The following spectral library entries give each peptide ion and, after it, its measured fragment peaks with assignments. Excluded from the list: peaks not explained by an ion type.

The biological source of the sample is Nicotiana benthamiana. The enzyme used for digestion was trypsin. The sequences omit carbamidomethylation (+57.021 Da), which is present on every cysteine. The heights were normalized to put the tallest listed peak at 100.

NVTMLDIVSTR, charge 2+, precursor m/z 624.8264
363.198	14	y3
461.204	12	int(TMLD)
462.267	17	y4
559.289	17	b5
575.350	31	y5
615.828	28	precursor-H2O++
690.379	74	y6
803.454	43	y7
934.505	53	y8
1035.552	100	y9
Certainty: strong, 90%

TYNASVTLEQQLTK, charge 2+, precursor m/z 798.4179
379.158	10	b3
450.192	22	b4
537.233	15	b5
573.827	10	y10++
617.364	28	y5
618.289	36	b6-H2O
657.368	11	y12-H2O++
657.848	10	y12-NH3++
719.335	17	b7-H2O
859.484	35	y7
960.541	100	y8
1059.603	15	y9
1331.706	35	y12
Certainty: very strong, 99%